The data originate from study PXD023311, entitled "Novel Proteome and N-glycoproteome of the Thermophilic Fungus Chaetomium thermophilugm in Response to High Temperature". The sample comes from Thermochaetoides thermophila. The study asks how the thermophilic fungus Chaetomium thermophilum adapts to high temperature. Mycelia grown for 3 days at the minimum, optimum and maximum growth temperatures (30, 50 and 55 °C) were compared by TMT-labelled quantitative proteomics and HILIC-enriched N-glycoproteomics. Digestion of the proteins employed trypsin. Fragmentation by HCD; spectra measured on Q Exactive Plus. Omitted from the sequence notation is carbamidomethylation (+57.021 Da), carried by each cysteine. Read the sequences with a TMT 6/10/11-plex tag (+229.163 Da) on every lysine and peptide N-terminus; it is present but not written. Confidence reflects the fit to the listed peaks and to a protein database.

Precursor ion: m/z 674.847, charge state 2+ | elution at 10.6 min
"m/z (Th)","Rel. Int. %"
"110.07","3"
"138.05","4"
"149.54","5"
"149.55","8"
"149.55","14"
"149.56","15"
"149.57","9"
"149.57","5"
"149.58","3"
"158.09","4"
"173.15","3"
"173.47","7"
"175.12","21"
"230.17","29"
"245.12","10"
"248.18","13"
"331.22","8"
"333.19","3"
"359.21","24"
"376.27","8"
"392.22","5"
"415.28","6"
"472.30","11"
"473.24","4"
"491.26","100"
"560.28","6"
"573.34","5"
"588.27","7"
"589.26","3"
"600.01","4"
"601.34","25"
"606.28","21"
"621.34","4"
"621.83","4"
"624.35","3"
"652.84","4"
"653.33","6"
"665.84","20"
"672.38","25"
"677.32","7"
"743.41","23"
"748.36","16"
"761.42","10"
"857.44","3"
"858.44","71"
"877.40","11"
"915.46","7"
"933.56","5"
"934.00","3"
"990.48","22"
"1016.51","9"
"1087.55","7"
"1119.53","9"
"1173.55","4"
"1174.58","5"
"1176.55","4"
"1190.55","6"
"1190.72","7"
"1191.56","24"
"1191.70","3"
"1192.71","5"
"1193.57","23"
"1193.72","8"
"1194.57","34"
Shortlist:
1. ELEAAN[Deamidated]GTASR - 0.99
Theoretical neutral mass: 1347.6833 Da; Explained intensity: 63%; Backbone bonds with an ion: 10 of 10; Protein's organism: Chaetomium thermophilum; Precursor neutral mass: 1347.679 Da; Residues whose order the peaks leave open: none
Ion assignments:
- y5, 491.26
- b6, 858.44
- tag ion, 230.17
- b4, 672.38
- b3, 601.34
- b1, 359.21
- b5, 743.41
- y10, 990.48
- y1, 175.12
- y6, 606.28
- parent-H2O(2+), 665.84
- y8, 748.36
- y9, 877.40
- b2, 472.30
- y2-NH3, 245.12
- b8, 1016.51
- a1, 331.22
- y7, 677.32
- b7, 915.46
- y6-H2O, 588.27
- b9, 1087.55
- b10, 1174.58
- a3, 573.34
- y5-H2O, 473.24
- y1-NH3, 158.09
- y3, 333.19
- y6-NH3, 589.26